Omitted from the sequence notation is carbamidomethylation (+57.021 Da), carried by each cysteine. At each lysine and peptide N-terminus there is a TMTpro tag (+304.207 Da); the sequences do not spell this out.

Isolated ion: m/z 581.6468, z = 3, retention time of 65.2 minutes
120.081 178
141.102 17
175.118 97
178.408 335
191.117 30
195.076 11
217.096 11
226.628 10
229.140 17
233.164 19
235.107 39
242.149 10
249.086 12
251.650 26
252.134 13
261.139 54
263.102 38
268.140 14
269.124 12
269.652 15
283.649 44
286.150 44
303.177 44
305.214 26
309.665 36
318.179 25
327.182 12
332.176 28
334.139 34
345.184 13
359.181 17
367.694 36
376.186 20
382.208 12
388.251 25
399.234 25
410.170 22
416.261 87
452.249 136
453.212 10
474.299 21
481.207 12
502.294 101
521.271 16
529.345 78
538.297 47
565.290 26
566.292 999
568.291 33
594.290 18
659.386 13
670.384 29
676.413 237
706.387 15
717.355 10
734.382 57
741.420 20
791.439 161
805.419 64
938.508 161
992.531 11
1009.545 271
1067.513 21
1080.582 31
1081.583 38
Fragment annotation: 175.118 y1 +R, 303.177 y2 +Q, 416.261 y3 +L, 529.345 y4 +L, 676.413 y5 +F, 791.439 y6 +D, 938.508 y7 +F, 1009.545 y8 +A, 1080.582 y9 +A, 452.249 b1 +M[Oxidation], 566.292 b2 +N, 734.382 b4 +PA, 805.419 b5 +A, 1067.513 b7 +FD, 286.150 y2-NH3, 399.234 y3-NH3, 659.386 y5-NH3, 502.294 b2-CH4SO, 670.384 b4-CH4SO, 717.355 b4-NH3, 741.420 b5-CH4SO, 538.297 a2, 706.387 a4, 235.107 int. FD-CO, 242.149 int. LQ, 263.102 int. FD, 334.139 int. AFD, 376.186 int. DFL, 410.170 int. FDF, 481.207 int. AFDF, 120.081 immonium F, 305.214 intact tag, 1081.583 y9 M+1
Proposed sequence: M[Oxidation]NPAAFDFLLQR
Probability correct: 0.99
Chemical formula: C73[13C]7H124N18[15N]2O21S | Calculated mass: 1741.9146 Da | Mass error: +2.3 ppm | Backbone bonds with an ion: 11 of 11 | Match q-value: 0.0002 | Protein: DNA polymerase epsilon catalytic subunit A (POLE, Q07864) | Organism: Homo sapiens | Neutral mass: 1741.919 Da | Order taken from the database: none

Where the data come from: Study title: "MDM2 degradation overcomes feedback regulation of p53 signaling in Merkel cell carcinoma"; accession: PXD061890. The sample analysed here came from Homo sapiens. Digestion enzyme: trypsin. Instrument used: Orbitrap Fusion Lumos. Fragmentation used: HCD.